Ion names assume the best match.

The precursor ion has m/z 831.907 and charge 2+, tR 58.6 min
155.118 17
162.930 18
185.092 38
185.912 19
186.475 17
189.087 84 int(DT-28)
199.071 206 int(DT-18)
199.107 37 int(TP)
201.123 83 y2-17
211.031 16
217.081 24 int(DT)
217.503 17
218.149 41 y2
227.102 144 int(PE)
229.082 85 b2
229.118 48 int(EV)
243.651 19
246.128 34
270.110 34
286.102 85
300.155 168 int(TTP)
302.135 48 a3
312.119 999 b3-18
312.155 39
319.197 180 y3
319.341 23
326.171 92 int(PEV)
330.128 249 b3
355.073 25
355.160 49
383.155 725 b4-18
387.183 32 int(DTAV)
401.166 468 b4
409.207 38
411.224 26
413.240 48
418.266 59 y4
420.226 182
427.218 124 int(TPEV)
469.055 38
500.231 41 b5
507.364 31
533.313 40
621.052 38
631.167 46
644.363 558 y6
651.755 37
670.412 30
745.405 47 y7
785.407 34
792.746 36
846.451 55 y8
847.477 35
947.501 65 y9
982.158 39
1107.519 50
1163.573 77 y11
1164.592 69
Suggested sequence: [Acetyl]-ADTAVDTTTTPEVTAK
Confidence in the match: 0.99
Molecular formula: C69H115N17O30; Calculated mass: 1661.7996 Da; Intensity explained: 79%; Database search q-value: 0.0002; Neutral mass: 1661.799 Da

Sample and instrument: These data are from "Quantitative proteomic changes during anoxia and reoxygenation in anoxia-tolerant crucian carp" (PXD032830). Recorded for this sample: organism: Carassius carassius. Protease: trypsin. Acquired on Q Exactive.